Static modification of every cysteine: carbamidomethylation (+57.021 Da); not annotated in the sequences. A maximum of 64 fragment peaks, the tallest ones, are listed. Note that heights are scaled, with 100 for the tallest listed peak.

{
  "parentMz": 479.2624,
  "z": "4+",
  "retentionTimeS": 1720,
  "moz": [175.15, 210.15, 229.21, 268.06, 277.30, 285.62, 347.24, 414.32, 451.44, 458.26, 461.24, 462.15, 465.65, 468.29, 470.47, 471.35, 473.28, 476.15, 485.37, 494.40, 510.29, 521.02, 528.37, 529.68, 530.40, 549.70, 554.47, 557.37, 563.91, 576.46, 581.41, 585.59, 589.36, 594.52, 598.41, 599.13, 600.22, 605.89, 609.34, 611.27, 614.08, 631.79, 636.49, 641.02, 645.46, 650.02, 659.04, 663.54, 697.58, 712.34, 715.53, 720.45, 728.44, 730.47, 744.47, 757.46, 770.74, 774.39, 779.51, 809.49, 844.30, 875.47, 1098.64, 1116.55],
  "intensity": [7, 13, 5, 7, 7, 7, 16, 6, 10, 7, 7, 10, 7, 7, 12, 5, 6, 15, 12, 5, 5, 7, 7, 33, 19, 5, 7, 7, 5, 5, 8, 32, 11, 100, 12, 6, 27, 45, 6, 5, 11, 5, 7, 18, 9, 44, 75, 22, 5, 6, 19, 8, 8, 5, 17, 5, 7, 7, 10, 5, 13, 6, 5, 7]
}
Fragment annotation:
y1+ 175.15
b2-H2O+ 210.15
y2-NH3+ 229.21
y3+ 347.24
y4-H2O+ 458.26
b4-NH3+ 468.29
y4+ 476.15
b4+ 485.37
y8++ 494.40
y9++ 529.68
b5-NH3+ 581.41
y10-H2O++ 585.59
y5+ 589.36
y10++ 594.52
b5+ 598.41
y15+++ 605.89
y11-H2O++ 650.02
y11++ 659.04
b11++ 663.54
y12++ 715.53
y13++ 779.51
y14++ 844.30
Candidates, best first:
#1 VKEQLEEARIELETAR (very high)
Chemical formula: C81H140N24O29
Calculated monoisotopic mass: 1913.0218 Da
Mass error: -0.7 ppm
Intensity explained: 60%
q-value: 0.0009
Observed mass: 1913.020 Da
Residues the ladder does not order: R9-E11, T14-A15

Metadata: Sample details: run type: fraction series; organism: Candidatus Nanohaloarchaeum antarcticus with Halorubrum lacusprofundi (enrichment co-culture); material: cells (whole cell protein extract); extract: SDS-PAGE gel slice, in-gel trypsin digest; fraction: gel slice 95-175 kDa. Proteolysis was carried out with trypsin. MS/MS acquired on Orbitrap Fusion Lumos. Expect fragment mass errors of up to 0.5 m/z.